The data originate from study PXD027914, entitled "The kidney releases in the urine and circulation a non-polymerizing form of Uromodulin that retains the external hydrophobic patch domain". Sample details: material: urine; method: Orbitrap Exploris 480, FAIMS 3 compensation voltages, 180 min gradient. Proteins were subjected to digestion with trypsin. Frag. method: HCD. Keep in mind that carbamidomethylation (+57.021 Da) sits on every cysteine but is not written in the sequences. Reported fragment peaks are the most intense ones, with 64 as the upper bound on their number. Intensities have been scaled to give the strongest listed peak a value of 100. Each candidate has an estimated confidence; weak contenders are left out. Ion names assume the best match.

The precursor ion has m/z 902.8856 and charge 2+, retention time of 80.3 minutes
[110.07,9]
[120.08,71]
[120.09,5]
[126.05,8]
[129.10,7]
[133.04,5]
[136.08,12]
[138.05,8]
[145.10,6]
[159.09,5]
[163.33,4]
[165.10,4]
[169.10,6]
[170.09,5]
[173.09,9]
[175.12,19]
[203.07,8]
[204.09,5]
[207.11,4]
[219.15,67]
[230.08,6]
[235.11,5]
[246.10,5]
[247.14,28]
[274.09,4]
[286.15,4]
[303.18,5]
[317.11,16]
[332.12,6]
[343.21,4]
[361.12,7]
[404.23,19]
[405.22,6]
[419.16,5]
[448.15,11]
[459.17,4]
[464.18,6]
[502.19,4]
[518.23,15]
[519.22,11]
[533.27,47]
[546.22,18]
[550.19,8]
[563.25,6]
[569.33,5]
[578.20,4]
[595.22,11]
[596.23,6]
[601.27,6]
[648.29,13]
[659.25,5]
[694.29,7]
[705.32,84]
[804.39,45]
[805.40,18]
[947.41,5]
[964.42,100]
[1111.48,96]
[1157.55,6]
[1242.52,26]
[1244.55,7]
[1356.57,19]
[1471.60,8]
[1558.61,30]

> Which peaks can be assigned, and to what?
964.42: y8, 1111.48: y9, 705.32: y6, 120.08: immonium F, 219.15: a2, 533.27: y4, 804.39: y7, 1558.61: y13, 247.14: b2, 1242.52: y10, 175.12: y1, 404.23: y3, 1356.57: y11, 546.22: b5-NH3, 317.11: int. SDN, 648.29: y5, 448.15: int. SDNM, 1471.60: y12, 203.07: int. SD, 694.29: b6, 361.12: int. DNM, 230.08: int. DN, 464.18: int. FSDN, 563.25: b5, 133.04: immonium C(cam), 303.18: y2, 235.11: int. FS, 207.11: int. FS-CO, 286.15: y2-NH3

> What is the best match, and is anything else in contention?
1. VFSDNMFCVGDETQR [firm, 99%]

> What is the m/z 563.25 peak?
m/z: 563.25 | Ion: b5 | Description: the first 5 residues (VFSDN), charge 1+

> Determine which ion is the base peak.
It is y8 at m/z 964.42: the last 8 residues (CVGDETQR), charge 1+.

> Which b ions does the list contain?
b2, b5 and b6.

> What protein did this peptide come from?
Complement C1r subcomponent-like protein (C1RL, Q9NZP8), residues 414 to 428.